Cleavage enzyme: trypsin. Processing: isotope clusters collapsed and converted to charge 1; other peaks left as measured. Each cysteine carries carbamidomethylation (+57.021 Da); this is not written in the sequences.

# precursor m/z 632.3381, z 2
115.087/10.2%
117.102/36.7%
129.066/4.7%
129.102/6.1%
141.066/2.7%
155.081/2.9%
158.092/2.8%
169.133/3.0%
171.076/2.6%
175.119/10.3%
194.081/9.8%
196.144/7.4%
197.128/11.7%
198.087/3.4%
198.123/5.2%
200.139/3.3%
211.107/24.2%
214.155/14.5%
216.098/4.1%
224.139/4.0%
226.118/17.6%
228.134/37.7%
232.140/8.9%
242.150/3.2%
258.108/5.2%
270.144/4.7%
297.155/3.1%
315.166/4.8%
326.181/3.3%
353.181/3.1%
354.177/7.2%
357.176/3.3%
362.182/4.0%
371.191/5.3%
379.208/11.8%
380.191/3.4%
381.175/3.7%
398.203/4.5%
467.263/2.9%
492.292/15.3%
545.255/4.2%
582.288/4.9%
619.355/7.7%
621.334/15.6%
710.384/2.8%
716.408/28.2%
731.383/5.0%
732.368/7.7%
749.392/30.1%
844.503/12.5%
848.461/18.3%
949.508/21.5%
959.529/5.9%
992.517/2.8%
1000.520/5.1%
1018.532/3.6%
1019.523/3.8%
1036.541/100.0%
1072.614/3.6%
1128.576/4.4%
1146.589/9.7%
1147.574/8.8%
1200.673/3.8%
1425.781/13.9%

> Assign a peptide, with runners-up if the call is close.
1. VQSTVQEIFGR (near certain)

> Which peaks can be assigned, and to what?
y(1)-17 (158.092), y(1) (175.119), int. QS-18 (198.087), a(2) (200.139), b(2)-17 (211.107), int. QS (216.098), b(2) (228.134), y(2) (232.140), int. QE (258.108), b(3)-18 (297.155), b(3) (315.166), int. QEI-18 (353.181), int. VQE (357.176), y(3)-17 (362.182), int. QEI (371.191), y(3) (379.208), b(4)-18 (398.203), y(4) (492.292), y(5) (621.334), y(6)-18 (731.383), y(6)-17 (732.368), y(6) (749.392), y(7) (848.461), y(8) (949.508), y(9)-18 (1018.532), y(9)-17 (1019.523), y(9) (1036.541), y(10)-18 (1146.589), y(10)-17 (1147.574)

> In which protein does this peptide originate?
Heat shock 70 kDa protein cognate 5 (LOC118278928, A0A5Q0TYX6, Spodoptera frugiperda), residues 402 to 412 (shared; other genes: 2).

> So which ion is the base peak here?
The peak at m/z 1036.541 is y(9): the last 9 residues (STVQEIFGR), charge 1+.